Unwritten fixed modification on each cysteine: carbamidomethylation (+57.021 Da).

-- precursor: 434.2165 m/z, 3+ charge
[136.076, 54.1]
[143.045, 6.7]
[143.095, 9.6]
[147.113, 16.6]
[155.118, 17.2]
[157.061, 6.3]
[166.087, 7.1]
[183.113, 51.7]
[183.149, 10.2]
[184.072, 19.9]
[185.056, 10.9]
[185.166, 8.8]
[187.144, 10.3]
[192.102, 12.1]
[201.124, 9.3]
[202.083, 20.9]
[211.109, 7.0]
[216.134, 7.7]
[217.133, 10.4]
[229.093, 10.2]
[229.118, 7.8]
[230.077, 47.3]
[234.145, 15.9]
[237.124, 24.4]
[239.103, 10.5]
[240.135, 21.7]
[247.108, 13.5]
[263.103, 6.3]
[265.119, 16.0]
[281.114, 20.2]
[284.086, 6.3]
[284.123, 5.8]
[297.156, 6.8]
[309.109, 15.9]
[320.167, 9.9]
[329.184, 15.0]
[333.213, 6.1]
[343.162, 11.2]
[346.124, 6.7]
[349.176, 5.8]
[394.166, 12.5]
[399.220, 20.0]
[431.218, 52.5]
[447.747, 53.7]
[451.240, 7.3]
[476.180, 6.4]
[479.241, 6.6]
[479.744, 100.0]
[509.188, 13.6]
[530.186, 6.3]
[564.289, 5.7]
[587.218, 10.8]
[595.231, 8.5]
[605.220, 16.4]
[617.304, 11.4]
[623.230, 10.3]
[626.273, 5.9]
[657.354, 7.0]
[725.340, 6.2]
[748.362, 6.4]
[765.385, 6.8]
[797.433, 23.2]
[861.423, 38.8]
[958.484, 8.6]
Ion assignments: y1 +K (147.11), y2 +S (234.15), y3 +V (333.21), y5 +HM[Oxidation] (617.30), y7 +PF (861.42), y7²⁺ (431.22), y8 +P (958.48), y8²⁺ (479.74), y8³⁺ (320.17), b2 +ND (230.08), b3 +L (343.16), y2-H2O (216.13), y7-CH4SO (797.43), y7-CH4SO²⁺ (399.22), y8-CH4SO²⁺ (447.75), a2 (202.08), PPFH internal (479.24), PPFHM[Oxidation] internal (626.27), PPFHM[Oxidation]V internal (725.34)
Best match: NDLPPFHM[Oxidation]VSK
Estimated probability: 99%
Chemical formula: C58H89N15O17S; Monoisotopic mass: 1299.6282 Da; Precursor error: -0.4 ppm; Explained intensity: 45%; Backbone bonds with an ion: 7 of 10; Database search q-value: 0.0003; From protein: Serpin domain-containing protein (RvY_19457-1, A0A1D1WAA6); Species: Ramazzottius varieornatus; Observed mass: 1299.628 Da

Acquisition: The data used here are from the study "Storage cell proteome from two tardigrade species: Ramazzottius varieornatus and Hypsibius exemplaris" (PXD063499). Species in the dataset: Ramazzottius varieornatus and Hypsibius exemplaris. The sample: material: storage cells; treatment: starved 48 h. The protease used was trypsin. Instrument: Orbitrap Exploris 480, HCD.